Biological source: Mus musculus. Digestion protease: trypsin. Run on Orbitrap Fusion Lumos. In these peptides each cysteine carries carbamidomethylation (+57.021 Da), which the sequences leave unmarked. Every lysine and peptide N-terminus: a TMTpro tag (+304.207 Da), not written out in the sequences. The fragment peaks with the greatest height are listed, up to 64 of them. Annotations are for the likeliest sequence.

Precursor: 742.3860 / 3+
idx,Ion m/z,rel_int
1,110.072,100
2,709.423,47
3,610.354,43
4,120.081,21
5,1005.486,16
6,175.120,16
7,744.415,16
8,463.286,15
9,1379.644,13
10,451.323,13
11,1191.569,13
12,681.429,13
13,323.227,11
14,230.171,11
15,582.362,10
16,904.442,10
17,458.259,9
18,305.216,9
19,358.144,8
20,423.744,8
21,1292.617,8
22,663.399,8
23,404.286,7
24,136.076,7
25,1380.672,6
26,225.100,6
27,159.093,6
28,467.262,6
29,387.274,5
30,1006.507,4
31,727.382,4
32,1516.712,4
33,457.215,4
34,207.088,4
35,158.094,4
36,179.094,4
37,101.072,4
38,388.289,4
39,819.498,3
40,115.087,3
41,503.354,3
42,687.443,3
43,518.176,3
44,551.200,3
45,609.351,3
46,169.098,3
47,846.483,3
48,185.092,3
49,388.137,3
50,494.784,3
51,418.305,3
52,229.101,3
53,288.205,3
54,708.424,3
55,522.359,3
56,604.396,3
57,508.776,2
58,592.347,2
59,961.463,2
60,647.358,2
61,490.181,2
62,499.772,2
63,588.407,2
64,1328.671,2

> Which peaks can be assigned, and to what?
175.120: y1 +R, 288.205: y2 +L, 387.274: y3 +V, 647.358: y5 +ME, 744.415: y6 +P, 904.442: y7 +C, 1005.486: y8 +T, 1191.569: y9 +W, 1292.617: y10 +T, 1379.644: y11 +S, 1516.712: y12 +H, 463.286: b2 +GT, 610.354: b3 +F, 709.423: b4 +V, 846.483: b5 +H, 423.744: b5(2+), 467.262: b6(2+) +S, 158.094: y1-17, 727.382: y6-17, 592.347: b3-18, 458.259: b6-18(2+), 508.776: b7-18(2+), 582.362: a3, 681.429: a4, 207.088: internal HS-18, 225.100: internal HS, 229.101: internal PM, 358.144: internal PME, 457.215: internal PMEV, 490.181: internal TCPM, 518.176: internal CPME, 110.072: imm(H), 120.081: imm(F), 159.093: imm(W), 305.216: tag ion

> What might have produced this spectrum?
  GTFVHSTWTCPMEVLR (0.90)

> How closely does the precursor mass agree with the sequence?
Theoretical m/z = 742.3771, thus error = +12.0 ppm.

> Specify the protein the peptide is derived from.
Guanine deaminase (Gda, Q9R111), residues 15 to 30; it is shared, with other genes numbering 1.

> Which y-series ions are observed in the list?
y1, y2, y3, y5, y6, y7, y8, y9, y10, y11 and y12.

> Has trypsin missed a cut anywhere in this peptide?
The peptide contains none.